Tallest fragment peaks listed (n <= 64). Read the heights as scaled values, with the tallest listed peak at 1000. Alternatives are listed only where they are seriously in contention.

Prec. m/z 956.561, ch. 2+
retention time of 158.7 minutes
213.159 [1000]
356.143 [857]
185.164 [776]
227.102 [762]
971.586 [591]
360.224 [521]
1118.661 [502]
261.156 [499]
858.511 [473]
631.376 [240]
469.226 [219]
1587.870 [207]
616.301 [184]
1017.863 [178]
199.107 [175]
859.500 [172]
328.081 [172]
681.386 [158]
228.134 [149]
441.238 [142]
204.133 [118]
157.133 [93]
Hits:
1. LVLPEELFLNIATVVGGK: 99%
Modified residues: none | Formula: C90H150N20O25 | Calculated monoisotopic mass: 1911.1081 Da | Share of listed intensity explained: 88% | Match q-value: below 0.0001 | Residues the ladder does not order: L1-V2, L3-E6, N10-I11, A12-V14, G17-K18
Fragment matches: y2+ 204.13, y3+ 261.16, y4+ 360.22, y7+ 631.38, y9+ 858.51, y10+ 971.59, y11+ 1118.66, b2+ 213.16, b6+ 681.39, a2+ 185.16, int PE-CO 199.11, int PE 227.10, int LN 228.13, int PEE 356.14, int LPEE 469.23, int PEELF 616.30

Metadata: Organism(s): Glycine max. Sample conditions: material: leaf; setting: growth chamber, vermiculite; time: 28 days after planting. The proteins underwent trypsin digestion. For these measurements the instrument was Q Exactive HF.